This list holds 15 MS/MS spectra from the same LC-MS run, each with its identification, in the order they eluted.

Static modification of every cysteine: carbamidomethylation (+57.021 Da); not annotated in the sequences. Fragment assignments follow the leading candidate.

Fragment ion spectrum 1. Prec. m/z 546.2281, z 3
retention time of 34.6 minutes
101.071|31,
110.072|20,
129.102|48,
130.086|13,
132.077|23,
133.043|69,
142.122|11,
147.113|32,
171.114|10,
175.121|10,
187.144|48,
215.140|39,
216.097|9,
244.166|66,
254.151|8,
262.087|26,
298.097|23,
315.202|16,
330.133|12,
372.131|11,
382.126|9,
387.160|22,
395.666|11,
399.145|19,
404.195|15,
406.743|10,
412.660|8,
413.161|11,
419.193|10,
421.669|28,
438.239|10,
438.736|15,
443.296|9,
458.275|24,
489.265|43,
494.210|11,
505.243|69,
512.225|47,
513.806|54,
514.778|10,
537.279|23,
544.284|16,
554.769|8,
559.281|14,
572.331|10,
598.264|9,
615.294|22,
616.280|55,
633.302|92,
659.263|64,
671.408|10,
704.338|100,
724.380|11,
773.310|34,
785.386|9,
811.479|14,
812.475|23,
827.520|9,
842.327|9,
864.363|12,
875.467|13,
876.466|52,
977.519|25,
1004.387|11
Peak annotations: y1 +K = 147.11, y2 +P = 244.17, y3 +C = 404.20, y4 +T = 505.24, y5 +Q = 633.30, y6 +A = 704.34, y7 +C = 864.36, b2 +CH = 298.10, b3 +T = 399.15, b4 +I = 512.23, b5 +M(ox) = 659.26, b5(2+) = 330.13, b6 +N = 773.31, b6(2+) = 387.16, b8 +CA = 1004.39, y1-H2O = 129.10, y1-NH3 = 130.09, y5-H2O = 615.29, y5-NH3 = 616.28, b4-H2O = 494.21, a1 = 133.04, int. M(ox)N = 262.09, imm Q = 101.07, imm H = 110.07
Candidates, best first:
- CHTIM(ox)NCAQTCPK [99%]
Calculated monoisotopic mass: 1635.6626 Da; Backbone bonds with an ion: 11 of 12; Order taken from the database: C1-H2
Apparently also in the isolation window: ITGM(ox)VEKPAK (2+), giving b2 = 215.14, y3 = 315.20, b4 = 419.19, y4 = 443.30, y6 = 671.41, y8 = 875.47

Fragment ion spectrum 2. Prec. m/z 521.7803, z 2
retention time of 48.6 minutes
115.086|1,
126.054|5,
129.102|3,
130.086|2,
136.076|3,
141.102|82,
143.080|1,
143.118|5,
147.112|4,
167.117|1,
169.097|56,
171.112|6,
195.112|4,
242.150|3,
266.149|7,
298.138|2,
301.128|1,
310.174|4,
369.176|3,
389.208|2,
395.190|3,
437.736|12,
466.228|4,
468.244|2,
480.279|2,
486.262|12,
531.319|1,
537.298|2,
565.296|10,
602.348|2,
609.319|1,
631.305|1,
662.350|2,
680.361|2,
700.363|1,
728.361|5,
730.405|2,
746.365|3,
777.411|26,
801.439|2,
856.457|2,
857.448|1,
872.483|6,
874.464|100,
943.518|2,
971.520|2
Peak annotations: y1 +K = 147.11, y2 +Y = 310.17, y4 +AV = 480.28, y5 +E = 609.32, y6 +A = 680.36, y7 +P = 777.41, y7(2+) = 389.21, y8 +P = 874.46, y8(2+) = 437.74, y9 +P = 971.52, y9(2+) = 486.26, b2 +AP = 169.10, b3 +P = 266.15, y1-H2O = 129.10, y1-NH3 = 130.09, y6-H2O = 662.35, y8-H2O = 856.46, a2 = 141.10, int. PP-CO = 167.12, int. PP = 195.11, int. PAE = 298.14, int. PAEA = 369.18, int. PPAE = 395.19, int. PPAEA = 466.23, int. PAEAV = 468.24, int. PPAEAV = 565.30, int. PAEAVY = 631.31, imm Y = 136.08
Candidates, best first:
- APPPAEAVYK [99%]
Calculated monoisotopic mass: 1041.5495 Da; Backbone bonds with an ion: 8 of 9; Order taken from the database: A7-V8
Apparently also in the isolation window: VAAAQALAAEK (2+), giving b2 = 171.11, b3 = 242.15, y6 = 602.35, y7 = 730.41, y8 = 801.44, y9 = 872.48, y10 = 943.52

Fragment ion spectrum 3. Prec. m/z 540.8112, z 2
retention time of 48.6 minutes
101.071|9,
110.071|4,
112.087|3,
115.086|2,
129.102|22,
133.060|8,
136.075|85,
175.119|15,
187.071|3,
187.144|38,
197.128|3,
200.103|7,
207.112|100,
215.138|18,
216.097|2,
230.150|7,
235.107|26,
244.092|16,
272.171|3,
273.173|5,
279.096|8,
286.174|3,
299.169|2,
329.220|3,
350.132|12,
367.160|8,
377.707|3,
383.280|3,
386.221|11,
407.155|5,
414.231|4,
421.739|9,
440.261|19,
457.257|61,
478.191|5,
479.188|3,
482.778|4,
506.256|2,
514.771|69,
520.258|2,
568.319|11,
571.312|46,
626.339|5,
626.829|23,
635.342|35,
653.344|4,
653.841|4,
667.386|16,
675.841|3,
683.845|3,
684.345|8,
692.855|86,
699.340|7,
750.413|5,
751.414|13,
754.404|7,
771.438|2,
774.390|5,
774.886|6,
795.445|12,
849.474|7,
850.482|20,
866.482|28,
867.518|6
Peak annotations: y1 +R = 175.12, y2 +P = 272.17, y4 +PA = 440.26, y5 +Q = 568.32, y6 +V = 667.39, y7 +Q = 795.45, y8 +A = 866.48, b2 +TL = 215.14, b3 +A = 286.17, b4 +Q = 414.23, b2-H2O = 197.13, a2 = 187.14, imm Q = 101.07, imm R-NH3 = 112.09
Candidates, best first:
- TLAQVQPAPR [99%]
Calculated monoisotopic mass: 1079.6087 Da; Backbone bonds with an ion: 7 of 9; Order taken from the database: T1-L2, P7-A8

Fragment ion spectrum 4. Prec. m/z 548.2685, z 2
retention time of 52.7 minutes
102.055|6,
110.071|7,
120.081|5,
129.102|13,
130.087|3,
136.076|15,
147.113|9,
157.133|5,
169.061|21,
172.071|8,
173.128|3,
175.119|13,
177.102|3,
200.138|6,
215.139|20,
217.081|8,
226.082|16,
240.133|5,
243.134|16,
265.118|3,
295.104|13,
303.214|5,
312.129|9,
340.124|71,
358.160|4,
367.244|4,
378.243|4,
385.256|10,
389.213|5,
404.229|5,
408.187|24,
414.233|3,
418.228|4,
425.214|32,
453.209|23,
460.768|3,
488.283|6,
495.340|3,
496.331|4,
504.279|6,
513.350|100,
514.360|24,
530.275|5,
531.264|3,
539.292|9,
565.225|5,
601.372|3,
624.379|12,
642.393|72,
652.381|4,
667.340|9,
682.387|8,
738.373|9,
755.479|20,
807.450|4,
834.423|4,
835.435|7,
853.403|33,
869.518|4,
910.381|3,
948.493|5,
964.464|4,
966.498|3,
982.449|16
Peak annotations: y1 +R = 175.12, y4 +TEV = 504.28, y5 +Y = 667.34, y6 +A = 738.37, y7 +D = 853.40, y8 +E = 982.45, b2 +IE = 243.13, b3 +D = 358.16, a2 = 215.14, imm E = 102.06, imm Y = 136.08
Candidates, best first:
- IEDAYTEVR [99%]
Calculated monoisotopic mass: 1094.5244 Da; Backbone bonds with an ion: 6 of 8; Taxon: Rhizobium johnstonii; Order taken from the database: T6-V8

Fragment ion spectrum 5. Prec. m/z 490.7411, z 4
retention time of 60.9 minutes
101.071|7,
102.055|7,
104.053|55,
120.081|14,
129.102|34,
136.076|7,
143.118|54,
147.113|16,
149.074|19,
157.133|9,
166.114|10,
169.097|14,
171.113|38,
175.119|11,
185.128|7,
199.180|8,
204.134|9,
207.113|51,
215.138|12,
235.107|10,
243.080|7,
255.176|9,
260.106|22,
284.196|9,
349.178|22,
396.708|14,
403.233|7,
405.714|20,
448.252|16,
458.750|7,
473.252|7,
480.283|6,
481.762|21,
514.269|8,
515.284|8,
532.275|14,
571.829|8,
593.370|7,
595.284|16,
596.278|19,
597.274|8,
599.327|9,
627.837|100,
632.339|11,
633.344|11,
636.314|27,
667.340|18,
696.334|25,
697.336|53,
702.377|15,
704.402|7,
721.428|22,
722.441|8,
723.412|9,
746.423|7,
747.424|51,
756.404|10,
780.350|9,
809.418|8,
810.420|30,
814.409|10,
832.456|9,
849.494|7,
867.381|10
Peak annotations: y1 +R = 175.12, y2(2+) +R = 166.11, y7(2+) = 458.75, y8(3+) +E = 349.18, y10(2+) +PE = 636.31, b2 +MQ = 260.11, b2-NH3 = 243.08, imm Q = 101.07, imm E = 102.06, imm M = 104.05
Candidates, best first:
- MQVDSKPEELDELDRR [90%]
Calculated monoisotopic mass: 1958.9368 Da; Backbone bonds with an ion: 6 of 15; Order taken from the database: M1-Q2, V3-K6, P7-E8, L10-D14
Apparently also in the isolation window: GLLTM(ox)VSSR (2+), giving b2 = 171.11, b3 = 284.20, y4 = 448.25, y5 = 595.28, y6 = 696.33, y7 = 809.42

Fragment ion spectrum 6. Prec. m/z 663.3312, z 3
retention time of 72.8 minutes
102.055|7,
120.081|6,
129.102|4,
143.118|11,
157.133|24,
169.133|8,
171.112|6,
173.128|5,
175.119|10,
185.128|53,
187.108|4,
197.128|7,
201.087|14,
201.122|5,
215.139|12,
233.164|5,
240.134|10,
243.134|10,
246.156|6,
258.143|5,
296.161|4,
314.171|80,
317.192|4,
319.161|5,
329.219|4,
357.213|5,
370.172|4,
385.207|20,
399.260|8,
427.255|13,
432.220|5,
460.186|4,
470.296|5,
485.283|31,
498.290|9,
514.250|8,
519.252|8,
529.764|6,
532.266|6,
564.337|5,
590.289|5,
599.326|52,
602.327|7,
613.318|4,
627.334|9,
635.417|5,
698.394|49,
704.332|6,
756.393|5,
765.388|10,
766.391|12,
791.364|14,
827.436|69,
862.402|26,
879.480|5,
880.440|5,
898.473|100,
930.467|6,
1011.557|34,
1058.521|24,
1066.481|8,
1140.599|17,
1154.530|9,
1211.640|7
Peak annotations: y1 +R = 175.12, y4 +EAG = 432.22, y5 +S = 519.25, y6 +A = 590.29, y7 +N = 704.33, y8 +S = 791.36, y9 +A = 862.40, y11 +PV = 1058.52, y11(2+) = 529.76, b2 +VS = 187.11, b3 +A = 258.14, b4 +V = 357.21, b10 = 930.47, b3-H2O = 240.13, a4 = 329.22, imm E = 102.06, imm F = 120.08
Candidates, best first:
- VSAVGFGPSQPVASNASEAGR [99%]
Calculated monoisotopic mass: 1986.9759 Da; Backbone bonds with an ion: 11 of 20; Order taken from the database: V1-S2, G5-Q10, P11-V12, E18-G20
Apparently also in the isolation window: IAELAEVNPAAAR (2+), giving b2 = 185.13, y2 = 246.16, b3 = 314.17, y3 = 317.19, b4 = 427.26, y5 = 485.28, b5 = 498.29, y6 = 599.33, b6 = 627.33, y7 = 698.39, y8 = 827.44, y9 = 898.47, y10 = 1011.56, y11 = 1140.60, y12 = 1211.64

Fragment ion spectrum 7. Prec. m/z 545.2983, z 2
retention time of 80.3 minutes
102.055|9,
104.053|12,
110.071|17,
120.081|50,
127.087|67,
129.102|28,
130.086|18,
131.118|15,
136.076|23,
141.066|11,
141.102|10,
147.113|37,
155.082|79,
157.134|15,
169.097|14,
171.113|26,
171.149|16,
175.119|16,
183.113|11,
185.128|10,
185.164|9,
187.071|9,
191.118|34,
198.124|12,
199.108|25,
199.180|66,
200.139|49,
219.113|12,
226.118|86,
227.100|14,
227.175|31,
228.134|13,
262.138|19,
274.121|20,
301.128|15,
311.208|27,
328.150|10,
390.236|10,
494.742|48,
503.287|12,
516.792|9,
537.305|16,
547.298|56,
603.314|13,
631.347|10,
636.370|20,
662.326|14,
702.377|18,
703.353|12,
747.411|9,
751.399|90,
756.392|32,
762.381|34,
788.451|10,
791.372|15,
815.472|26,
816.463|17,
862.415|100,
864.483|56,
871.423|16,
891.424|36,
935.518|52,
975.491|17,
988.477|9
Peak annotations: y1 +K = 147.11, y4 +TAA = 390.24, y5 +F = 537.31, y6 +V = 636.37, y7 +D = 751.40, y8 +I = 864.48, y9 +A = 935.52, y10(2+) +P = 516.79, b2 +GP = 155.08, b3 +A = 226.12, y1-H2O = 129.10, y1-NH3 = 130.09, y2-H2O = 200.14, a2 = 127.09, a3 = 198.12, imm F = 120.08
Candidates, best first:
- GPAIDVFTAAK [99%]
Calculated monoisotopic mass: 1088.5866 Da; Backbone bonds with an ion: 8 of 10; Order taken from the database: T8-A10
Apparently also in the isolation window: LLAEDPFQR (2+), giving y1 = 175.12, b2 = 227.18, y4 = 547.30, y5 = 662.33, y6 = 791.37, y8 = 975.49

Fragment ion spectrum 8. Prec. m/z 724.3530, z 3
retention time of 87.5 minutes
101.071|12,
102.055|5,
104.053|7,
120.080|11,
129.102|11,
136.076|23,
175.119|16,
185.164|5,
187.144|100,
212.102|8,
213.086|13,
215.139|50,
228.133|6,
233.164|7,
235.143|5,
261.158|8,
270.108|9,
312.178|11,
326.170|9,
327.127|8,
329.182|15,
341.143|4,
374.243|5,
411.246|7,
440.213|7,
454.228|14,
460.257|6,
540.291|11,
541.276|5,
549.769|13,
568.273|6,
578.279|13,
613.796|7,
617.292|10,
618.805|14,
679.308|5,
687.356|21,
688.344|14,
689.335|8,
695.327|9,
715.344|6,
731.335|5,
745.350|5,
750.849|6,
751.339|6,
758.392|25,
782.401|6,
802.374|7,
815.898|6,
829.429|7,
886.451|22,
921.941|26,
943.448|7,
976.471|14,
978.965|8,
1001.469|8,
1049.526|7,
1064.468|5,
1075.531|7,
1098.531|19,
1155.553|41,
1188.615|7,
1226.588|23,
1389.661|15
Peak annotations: y1 +R = 175.12, y2 +H = 312.18, y3 +V = 411.25, y4 +E = 540.29, y5 +F = 687.36, y6 +A = 758.39, y7 +A = 829.43, y8 +G = 886.45, y9 +D = 1001.47, y10 +P = 1098.53, y10(2+) = 549.77, y11 +G = 1155.55, y11(2+) = 578.28, y12 +A = 1226.59, y12(2+) = 613.80, y13 +Y = 1389.66, y13(2+) = 695.33, y15(2+) +LQ = 815.90, y17(2+) +PD = 921.94, y18(2+) +N = 978.97, b2 +TL = 215.14, b3 +N = 329.18, b7 = 782.40, y14-NH3(2+) = 750.85, a2 = 187.14, int. NP = 212.10, int. PD = 213.09, int. LN = 228.13, int. GPD = 270.11, int. PDL = 326.17, int. NPD = 327.13, int. AGPD = 341.14, int. LNPD = 440.21, int. PDLQ = 454.23, int. PDLQY = 617.29, imm Q = 101.07, imm E = 102.06, imm F = 120.08, imm Y = 136.08
Candidates, best first:
- TLNPDLQYAGPDGAAFEVHR [99%]
Calculated monoisotopic mass: 2170.0443 Da; Backbone bonds with an ion: 16 of 19; Order taken from the database: T1-L2, P4-D5, L6-Q7
Apparently also in the isolation window: FILVSNIQASDGGK (2+), giving b2 = 261.16, b3 = 374.24, y10 = 976.47, y11 = 1075.53, y12 = 1188.62

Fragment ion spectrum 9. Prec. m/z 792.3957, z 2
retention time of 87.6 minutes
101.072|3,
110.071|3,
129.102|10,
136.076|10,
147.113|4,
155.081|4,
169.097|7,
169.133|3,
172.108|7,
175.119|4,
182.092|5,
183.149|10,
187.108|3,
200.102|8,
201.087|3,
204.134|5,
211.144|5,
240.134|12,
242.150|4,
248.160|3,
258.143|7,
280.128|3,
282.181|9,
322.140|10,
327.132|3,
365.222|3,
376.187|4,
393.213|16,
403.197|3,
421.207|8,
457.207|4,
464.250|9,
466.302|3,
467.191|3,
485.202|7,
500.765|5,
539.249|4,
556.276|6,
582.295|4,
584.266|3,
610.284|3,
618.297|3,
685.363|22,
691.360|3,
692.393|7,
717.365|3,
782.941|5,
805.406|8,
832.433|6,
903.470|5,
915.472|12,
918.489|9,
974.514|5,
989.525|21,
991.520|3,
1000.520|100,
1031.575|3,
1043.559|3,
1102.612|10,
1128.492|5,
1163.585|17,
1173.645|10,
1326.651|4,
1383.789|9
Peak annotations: y1 +R = 175.12, y7 = 685.36, y8 +F = 832.43, y9 +A = 903.47, y10 +P = 1000.52, y10(2+) = 500.77, y11 +Y = 1163.59, y11(2+) = 582.30, y12 +Y = 1326.65, b2 +VS = 187.11, b3 +A = 258.14, b4 +Y = 421.21, b5 +Y = 584.27, b2-H2O = 169.10, b3-H2O = 240.13, b4-H2O = 403.20, a4 = 393.21, a5 = 556.28, int. SAY = 322.14, int. YY = 327.13, int. SAYY = 485.20, imm Y = 136.08
Candidates, best first:
- VSAYYPAFPEGGVAR [99%]
Calculated monoisotopic mass: 1582.7780 Da; Backbone bonds with an ion: 8 of 14; Order taken from the database: V1-S2, P9-A14
Apparently also in the isolation window: QAPIAIALNTNEVTK (2+), giving y1 = 147.11, b2 = 200.10, y2 = 248.16, y6 = 691.36, y7 = 805.41, y8 = 918.49, y9 = 989.53, y10 = 1102.61, y11 = 1173.65, y13 = 1383.79

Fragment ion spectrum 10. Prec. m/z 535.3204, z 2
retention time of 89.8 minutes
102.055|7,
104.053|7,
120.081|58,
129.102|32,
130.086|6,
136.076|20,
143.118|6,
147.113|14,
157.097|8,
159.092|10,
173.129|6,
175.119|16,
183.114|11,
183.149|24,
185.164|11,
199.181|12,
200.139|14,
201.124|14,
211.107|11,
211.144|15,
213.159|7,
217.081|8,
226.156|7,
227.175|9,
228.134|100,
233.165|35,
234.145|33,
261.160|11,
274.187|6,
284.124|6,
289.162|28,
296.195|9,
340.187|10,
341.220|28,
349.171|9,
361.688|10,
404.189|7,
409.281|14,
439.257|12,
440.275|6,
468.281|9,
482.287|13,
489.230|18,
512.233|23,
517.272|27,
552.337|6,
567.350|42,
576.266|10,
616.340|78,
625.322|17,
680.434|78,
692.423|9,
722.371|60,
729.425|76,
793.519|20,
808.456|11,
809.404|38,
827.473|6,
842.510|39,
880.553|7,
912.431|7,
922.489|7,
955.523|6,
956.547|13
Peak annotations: y1 +R = 175.12, y2 +N = 289.16, y3 +D = 404.19, y4 +L = 517.27, y5 +V = 616.34, y6 +I = 729.43, y7 +I = 842.51, y8 +N = 956.55, b2 +LN = 228.13, b3 +I = 341.22, b2-NH3 = 211.11, a2 = 200.14
Candidates, best first:
- LNIIVLDNR [99%]
Calculated monoisotopic mass: 1068.6291 Da; Backbone bonds with an ion: 8 of 8; Order taken from the database: none
Apparently also in the isolation window: KPLEVIISPLYDSK (3+), giving y1 = 147.11, b2 = 226.16, y2 = 234.15, y3 = 349.17, b4 = 468.28, y4 = 512.23, b5 = 567.35, y5 = 625.32, b6 = 680.43, y6 = 722.37, b7 = 793.52, y7 = 809.40, b8 = 880.55, y8 = 922.49

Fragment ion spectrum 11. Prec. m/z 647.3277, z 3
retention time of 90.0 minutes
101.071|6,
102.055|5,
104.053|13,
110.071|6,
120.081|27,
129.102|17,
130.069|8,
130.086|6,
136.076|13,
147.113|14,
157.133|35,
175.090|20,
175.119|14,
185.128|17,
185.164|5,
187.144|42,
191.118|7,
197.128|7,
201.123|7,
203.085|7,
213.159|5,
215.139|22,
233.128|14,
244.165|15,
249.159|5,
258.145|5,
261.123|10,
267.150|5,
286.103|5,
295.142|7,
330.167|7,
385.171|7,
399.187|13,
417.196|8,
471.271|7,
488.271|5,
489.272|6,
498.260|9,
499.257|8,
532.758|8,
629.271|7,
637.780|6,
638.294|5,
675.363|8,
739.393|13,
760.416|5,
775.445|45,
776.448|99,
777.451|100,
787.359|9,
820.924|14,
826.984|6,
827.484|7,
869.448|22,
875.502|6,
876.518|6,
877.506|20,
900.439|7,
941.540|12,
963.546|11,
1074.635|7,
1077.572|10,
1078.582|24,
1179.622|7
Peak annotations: y1 +K = 147.11, y11(2+) = 675.36, y12(2+) +Q = 739.39, y13(2+) +Y = 820.92, y14(2+) +P = 869.45, b2 +MA = 203.09, y1-H2O = 129.10, y1-NH3 = 130.09, a2 = 175.09, imm Q = 101.07, imm E = 102.06, imm M = 104.05, imm F = 120.08, imm Y = 136.08
Candidates, best first:
- MAPYQFIERPTPFNTK [90%]
Calculated monoisotopic mass: 1938.9662 Da; Backbone bonds with an ion: 5 of 15; Order taken from the database: M1-A2, F6-T15

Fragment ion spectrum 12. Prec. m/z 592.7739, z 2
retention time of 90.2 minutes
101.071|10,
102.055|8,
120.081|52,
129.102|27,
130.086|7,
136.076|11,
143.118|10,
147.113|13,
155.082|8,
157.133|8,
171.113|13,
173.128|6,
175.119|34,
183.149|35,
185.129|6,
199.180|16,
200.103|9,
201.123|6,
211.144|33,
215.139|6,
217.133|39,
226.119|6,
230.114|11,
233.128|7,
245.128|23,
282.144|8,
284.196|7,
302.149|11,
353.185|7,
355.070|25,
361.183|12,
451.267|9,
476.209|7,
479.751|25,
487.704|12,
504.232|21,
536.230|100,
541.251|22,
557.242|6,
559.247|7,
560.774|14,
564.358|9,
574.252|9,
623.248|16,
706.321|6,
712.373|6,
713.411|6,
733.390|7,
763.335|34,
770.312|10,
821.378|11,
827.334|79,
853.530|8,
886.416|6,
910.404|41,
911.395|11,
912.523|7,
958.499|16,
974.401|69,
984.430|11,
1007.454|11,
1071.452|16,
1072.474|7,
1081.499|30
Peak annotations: y1 +R = 175.12, y3 +AD = 361.18, y4 +D = 476.21, y5 +M(ox) = 623.25, y6 +F = 770.31, y7 +G = 827.33, y8 +F = 974.40, y8(2+) = 487.70, y9 +P = 1071.45, y9(2+) = 536.23, b2 +LP = 211.14, y5-CH4SO = 559.25, y7-CH4SO = 763.34, y8-CH4SO = 910.40, y9-CH4SO = 1007.45, y9-CH4SO(2+) = 504.23, a2 = 183.15, precursor-CH4SO(2+) = 560.77, int. PF-CO = 217.13, int. PF = 245.13, int. PFG = 302.15, imm F = 120.08
Candidates, best first:
- LPFGFM(ox)DADR [99%]
Calculated monoisotopic mass: 1183.5332 Da; Backbone bonds with an ion: 8 of 9; Order taken from the database: A8-D9

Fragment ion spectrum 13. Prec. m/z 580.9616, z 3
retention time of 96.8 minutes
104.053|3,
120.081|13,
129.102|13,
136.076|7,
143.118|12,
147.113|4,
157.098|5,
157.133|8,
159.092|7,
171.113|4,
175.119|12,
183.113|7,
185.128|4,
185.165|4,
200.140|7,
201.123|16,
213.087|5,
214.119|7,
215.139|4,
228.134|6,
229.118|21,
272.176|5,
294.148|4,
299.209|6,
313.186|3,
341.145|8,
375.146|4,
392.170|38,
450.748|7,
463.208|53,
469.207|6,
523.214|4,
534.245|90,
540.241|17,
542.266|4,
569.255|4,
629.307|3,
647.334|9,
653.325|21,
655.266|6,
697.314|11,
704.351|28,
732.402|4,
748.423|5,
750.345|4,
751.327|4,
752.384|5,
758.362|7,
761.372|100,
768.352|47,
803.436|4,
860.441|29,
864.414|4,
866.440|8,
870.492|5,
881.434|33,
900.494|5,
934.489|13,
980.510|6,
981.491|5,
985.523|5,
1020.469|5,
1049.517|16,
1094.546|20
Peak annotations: y1 +R = 175.12, y3 +GC = 392.17, y4 +A = 463.21, y5 +A = 534.25, y6 +I = 647.33, y7 +G = 704.35, y8 +G = 761.37, y9 +V = 860.44, b2 +LD = 229.12, b5 +PDQ = 569.26, b7 +GA = 697.31, b8 +A = 768.35, b9 +I = 881.43, b10 +V = 980.51, b12 +GG = 1094.55, y3-NH3 = 375.15, b8-H2O = 750.35, b8-NH3 = 751.33, b9-NH3 = 864.41, a2 = 201.12, int. VG-CO = 129.10, int. GI-CO = 143.12, int. VG = 157.10, int. AI-CO = 157.13, int. GI = 171.11, int. AI = 185.13, int. DP = 213.09, int. VGG = 214.12, int. GGI = 228.13, int. GAAI = 313.19, int. PDQ = 341.15, int. PDQGA = 469.21, int. PDQGAA = 540.24
Candidates, best first:
- LDPDQGAAIVGGIAAGCR [99%]
Calculated monoisotopic mass: 1739.8625 Da; Backbone bonds with an ion: 12 of 17; Order taken from the database: L1-D2, P3-Q5, G6-A7, G16-C17

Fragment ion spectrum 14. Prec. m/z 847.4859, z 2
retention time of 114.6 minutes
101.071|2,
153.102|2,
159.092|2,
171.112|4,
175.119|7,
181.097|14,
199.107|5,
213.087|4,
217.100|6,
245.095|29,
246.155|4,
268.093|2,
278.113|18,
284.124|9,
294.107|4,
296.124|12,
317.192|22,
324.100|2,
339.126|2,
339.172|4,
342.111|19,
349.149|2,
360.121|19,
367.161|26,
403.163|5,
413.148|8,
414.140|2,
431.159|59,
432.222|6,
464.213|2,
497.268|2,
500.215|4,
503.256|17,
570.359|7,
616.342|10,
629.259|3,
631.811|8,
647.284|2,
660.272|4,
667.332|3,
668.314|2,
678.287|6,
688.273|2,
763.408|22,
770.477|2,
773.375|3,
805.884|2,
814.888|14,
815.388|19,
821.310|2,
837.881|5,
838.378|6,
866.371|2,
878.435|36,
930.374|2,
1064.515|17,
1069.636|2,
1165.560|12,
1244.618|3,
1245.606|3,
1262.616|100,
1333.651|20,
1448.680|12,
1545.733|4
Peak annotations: y5 = 570.36, y7 +TV = 770.48, y9 +WL = 1069.64, b2 +TP = 199.11, b5 +QGI = 497.27, b2-H2O = 181.10, b4-NH3 = 367.16, a2 = 171.11, imm Q = 101.07, imm W = 159.09
Candidates, best first:
- TPQGIQWLTVPVQVK [90%]
Calculated monoisotopic mass: 1692.9563 Da; Backbone bonds with an ion: 5 of 14; Order taken from the database: T1-P2, Q3-I5, W7-L8, T9-V10, P11-K15
Apparently also in the isolation window: M(ox)PDAPTWDFIADAAR (2+), giving y1 = 175.12, b2 = 245.10, y2 = 246.16, y3 = 317.19, b3 = 360.12, b4 = 431.16, y4 = 432.22, y5 = 503.26, y6 = 616.34, b6 = 629.26, y7 = 763.41, y8 = 878.44, y9 = 1064.52, y10 = 1165.56, y11 = 1262.62, y12 = 1333.65, y13 = 1448.68, y14 = 1545.73

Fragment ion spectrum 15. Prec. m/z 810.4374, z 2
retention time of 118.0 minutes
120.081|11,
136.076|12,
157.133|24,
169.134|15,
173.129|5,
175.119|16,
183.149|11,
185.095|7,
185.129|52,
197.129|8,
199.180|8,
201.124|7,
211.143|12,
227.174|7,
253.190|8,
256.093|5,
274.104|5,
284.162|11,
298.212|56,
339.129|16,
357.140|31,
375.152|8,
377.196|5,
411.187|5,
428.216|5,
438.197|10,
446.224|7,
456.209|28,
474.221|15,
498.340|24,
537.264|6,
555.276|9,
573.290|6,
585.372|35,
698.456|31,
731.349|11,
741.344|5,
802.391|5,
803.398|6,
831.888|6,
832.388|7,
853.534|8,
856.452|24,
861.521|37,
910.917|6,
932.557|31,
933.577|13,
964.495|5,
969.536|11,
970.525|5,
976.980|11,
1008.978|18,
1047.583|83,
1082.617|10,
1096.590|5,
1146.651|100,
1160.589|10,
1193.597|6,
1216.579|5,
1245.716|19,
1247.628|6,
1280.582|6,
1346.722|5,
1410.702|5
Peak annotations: y1 +R = 175.12, y4 +PIL = 498.34, y5 +S = 585.37, y6 +L = 698.46, y7 +Y = 861.52, y8 +A = 932.56, y9 +D = 1047.58, y10 +V = 1146.65, y11 +V = 1245.72, b3 +GDT = 274.10, b4 +T = 375.15, b5 +V = 474.22, b6 +V = 573.29, b3-H2O = 256.09, b4-H2O = 357.14, b5-H2O = 456.21, b6-H2O = 555.28, b8-H2O = 741.34, a5 = 446.22, int. TV-CO = 173.13, int. PI-CO = 183.15, int. IL-CO = 199.18, int. TV = 201.12, int. PI = 211.14, int. IL = 227.17, imm Y = 136.08
Candidates, best first:
- GDTTVVDAYLSPILR [99%]
Calculated monoisotopic mass: 1618.8566 Da; Backbone bonds with an ion: 10 of 14; Order taken from the database: G1-T3, P12-L14
Apparently also in the isolation window: AILLPVSAPFHSM(ox)LMAPAADAMR (3+), giving b2 = 185.13, b3 = 298.21, y3 = 377.20, y7 = 731.35, y8 = 802.39, y12 = 1280.58

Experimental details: A ground-truth metaproteomics dataset built to benchmark statistical methods for differential protein abundance. Six microbes were grown in biological quadruplicate under one or two conditions (temperature, light, medium, or closely related strains) and their peptides were mixed at defined ratios into three background matrices (mouse feces, sterile corn root, gnotobiotic mouse feces), giving 13 mixes of different complexity in quadruplicate; pure cultures were also measured. Enzyme used for proteolysis: trypsin. Instrument = Orbitrap Exploris 480; fragmentation = HCD.